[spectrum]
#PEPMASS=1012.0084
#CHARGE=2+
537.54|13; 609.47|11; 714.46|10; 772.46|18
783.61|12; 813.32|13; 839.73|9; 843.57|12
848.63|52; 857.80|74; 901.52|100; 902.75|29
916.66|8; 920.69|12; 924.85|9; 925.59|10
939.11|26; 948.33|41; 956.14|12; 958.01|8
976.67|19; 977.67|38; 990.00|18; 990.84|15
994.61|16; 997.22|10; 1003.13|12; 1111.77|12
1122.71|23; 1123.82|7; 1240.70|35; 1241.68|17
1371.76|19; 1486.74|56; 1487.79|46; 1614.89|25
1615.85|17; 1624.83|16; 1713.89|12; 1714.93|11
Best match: [Ammonia-loss]-C[Carbamidomethyl]RVPIYEPLEMDKVYK
ID confidence: secure
Not ruled out: n/a
Modified residues: ammonia loss on the N-terminus and carbamidomethylation on C1; Monoisotopic mass: 2021.9955 Da; Precursor mass error: +3.4 ppm; Share of listed intensity explained: 69%; Cleavages seen: 11 of 15; Protein match: 5'-nucleotidase (Nt5e, Q61503); Protein's organism: Mus musculus; Precursor neutral mass: 2022.002 Da; Order taken from the database: C1-V3, P4-I5, P8-L9
Ions assigned: 537.54 = y4, 609.47 = b5, 772.46 = b6, 783.61 = y6, 813.32 = y13^2, 848.63 = b14-H2O^2, 857.80 = b14^2, 901.52 = b7, 939.11 = b15^2, 1003.13 = parent-H2O^2, 1111.77 = b9, 1122.71 = y9, 1123.82 = y9+i, 1240.70 = b10, 1241.68 = b10+i, 1371.76 = b11, 1486.74 = b12, 1487.79 = b12+i, 1614.89 = b13, 1615.85 = b13+i, 1624.83 = y13, 1713.89 = b14, 1714.93 = b14+i

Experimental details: Sample origin: Mus musculus. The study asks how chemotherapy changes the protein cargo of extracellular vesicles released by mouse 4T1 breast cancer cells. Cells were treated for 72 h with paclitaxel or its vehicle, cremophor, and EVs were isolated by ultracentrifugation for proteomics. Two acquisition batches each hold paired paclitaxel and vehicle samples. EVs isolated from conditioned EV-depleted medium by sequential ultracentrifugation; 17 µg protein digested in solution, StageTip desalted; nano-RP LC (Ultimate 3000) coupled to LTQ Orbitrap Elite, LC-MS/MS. Sample details: strain: 4T1; material: extracellular vesicles; treatment: vehicle (cremophor); time: 72 h; medium: EV-depleted medium with 5% FBS. Spectrometer: LTQ Orbitrap Elite. MS2 resolution: low (0.5 m/z tolerance).